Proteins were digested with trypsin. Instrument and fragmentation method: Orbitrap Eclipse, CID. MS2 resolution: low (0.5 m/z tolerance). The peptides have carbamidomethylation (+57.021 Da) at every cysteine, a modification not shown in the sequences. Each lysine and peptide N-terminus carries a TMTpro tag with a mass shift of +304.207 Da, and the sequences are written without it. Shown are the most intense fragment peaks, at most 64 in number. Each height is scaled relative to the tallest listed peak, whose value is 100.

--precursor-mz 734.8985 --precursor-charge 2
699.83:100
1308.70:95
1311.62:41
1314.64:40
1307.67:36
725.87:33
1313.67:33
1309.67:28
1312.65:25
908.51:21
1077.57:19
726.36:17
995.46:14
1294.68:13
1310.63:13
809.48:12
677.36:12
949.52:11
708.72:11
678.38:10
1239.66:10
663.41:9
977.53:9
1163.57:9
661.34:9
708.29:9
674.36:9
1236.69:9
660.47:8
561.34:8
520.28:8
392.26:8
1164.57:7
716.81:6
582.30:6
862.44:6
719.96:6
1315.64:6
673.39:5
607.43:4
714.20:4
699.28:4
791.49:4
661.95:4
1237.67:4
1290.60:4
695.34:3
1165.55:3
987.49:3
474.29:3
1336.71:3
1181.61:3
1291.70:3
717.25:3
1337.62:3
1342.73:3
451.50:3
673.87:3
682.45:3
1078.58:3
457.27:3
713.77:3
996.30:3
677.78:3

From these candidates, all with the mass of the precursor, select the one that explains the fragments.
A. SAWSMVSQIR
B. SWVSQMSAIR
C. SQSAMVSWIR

Final answer: C, SQSAMVSWIR. Ion matches (b and y): 4 for A, 5 for B and 16 for C.

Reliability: 99%
Annotation: 392.26 b1+ | 457.27 y3-NH3+ | 474.29 y3+ | 520.28 b2+ | 561.34 y4+ | 607.43 b3+ | 660.47 y5+ or b4-H2O+ | 661.34 b4-NH3+ | 678.38 b4+ | 725.87 p-H2O++ | 809.48 b5+ | 862.44 y7+ | 908.51 b6+ | 949.52 y8+ | 977.53 b7-H2O+ | 995.46 b7+ | 996.30 b7+ isotope | 1077.57 y9+ | 1078.58 y9+ isotope | 1163.57 b8-H2O+ | 1181.61 b8+ | 1294.68 b9+